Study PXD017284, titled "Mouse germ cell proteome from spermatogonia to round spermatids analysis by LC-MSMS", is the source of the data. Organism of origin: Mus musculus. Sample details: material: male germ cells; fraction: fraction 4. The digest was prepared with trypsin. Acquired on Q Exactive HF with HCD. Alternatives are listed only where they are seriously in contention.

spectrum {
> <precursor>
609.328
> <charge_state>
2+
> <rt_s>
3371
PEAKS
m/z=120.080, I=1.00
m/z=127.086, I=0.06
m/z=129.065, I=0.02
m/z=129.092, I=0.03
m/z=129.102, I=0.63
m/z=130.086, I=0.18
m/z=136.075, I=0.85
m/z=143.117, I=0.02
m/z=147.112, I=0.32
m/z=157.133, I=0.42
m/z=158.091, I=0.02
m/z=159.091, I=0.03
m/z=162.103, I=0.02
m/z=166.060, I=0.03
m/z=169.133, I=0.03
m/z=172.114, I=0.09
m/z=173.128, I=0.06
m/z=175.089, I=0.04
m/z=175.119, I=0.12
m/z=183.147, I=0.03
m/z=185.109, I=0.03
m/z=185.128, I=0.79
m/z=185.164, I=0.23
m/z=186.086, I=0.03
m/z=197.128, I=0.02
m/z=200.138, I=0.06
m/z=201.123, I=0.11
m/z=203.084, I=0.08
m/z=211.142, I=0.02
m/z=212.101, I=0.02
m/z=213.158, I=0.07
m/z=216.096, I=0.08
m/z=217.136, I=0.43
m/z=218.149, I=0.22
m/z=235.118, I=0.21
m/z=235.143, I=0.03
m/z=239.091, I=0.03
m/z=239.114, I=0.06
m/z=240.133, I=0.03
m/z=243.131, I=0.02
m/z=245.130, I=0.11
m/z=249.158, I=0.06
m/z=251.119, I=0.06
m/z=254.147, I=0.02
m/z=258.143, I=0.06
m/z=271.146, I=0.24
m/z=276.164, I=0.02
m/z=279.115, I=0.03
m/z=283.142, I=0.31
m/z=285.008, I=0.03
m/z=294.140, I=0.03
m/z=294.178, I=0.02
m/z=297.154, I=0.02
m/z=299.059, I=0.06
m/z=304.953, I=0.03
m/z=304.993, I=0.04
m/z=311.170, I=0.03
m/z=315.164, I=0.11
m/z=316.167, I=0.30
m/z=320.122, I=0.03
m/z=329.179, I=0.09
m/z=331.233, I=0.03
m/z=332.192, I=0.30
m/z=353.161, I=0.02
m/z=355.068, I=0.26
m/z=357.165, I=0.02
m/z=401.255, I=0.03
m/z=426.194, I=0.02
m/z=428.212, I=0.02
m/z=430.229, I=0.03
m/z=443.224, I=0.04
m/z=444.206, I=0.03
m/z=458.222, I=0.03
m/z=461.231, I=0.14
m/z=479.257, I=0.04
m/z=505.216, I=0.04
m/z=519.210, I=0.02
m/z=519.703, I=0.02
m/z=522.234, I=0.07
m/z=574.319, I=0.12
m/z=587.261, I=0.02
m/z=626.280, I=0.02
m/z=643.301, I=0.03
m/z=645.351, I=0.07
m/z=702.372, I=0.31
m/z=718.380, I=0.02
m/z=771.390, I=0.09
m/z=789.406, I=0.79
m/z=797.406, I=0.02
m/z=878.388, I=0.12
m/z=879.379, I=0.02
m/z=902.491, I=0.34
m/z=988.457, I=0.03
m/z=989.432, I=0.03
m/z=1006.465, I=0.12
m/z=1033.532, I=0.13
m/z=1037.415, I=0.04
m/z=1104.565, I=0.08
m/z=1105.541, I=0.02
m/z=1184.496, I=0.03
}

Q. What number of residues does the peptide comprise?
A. 12 amino acid residues.

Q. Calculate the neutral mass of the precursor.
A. Applying (m/z − 1.00728) × 2 yields 1216.641 Da.

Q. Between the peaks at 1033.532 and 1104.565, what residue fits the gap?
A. A residue mass of 71.037, that of alanine (A), matches the observed gap of 71.033.

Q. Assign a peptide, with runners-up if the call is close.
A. {"LAMLSGALENAK": "almost certain, 99%"}

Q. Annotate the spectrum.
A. y1 = 147.112, y2 = 218.149, y3 = 332.192, y4 = 461.231, y5 = 574.319, y6 = 645.351, y7 = 702.372, y8 = 789.406, y9 = 902.491, y10 = 1033.532, y11 = 1104.565, b2 = 185.128, b3 = 316.167, y1-H2O = 129.102, y1-NH3 = 130.086, y2-H2O = 200.138, y2-NH3 = 201.123, y3-NH3 = 315.164, y4-H2O = 443.224, y4-NH3 = 444.206, y8-H2O = 771.390, a2 = 157.133, internal GA = 129.065, internal NA-CO = 158.091, internal AM-CO = 175.089, internal NA = 186.086, internal AM = 203.084, internal SGA = 216.096, internal ML-CO = 217.136, internal LSG-H2O = 240.133, internal LE = 243.131, internal ML = 245.130, internal LSG = 258.143, internal LSGA = 329.179, internal ALEN = 428.212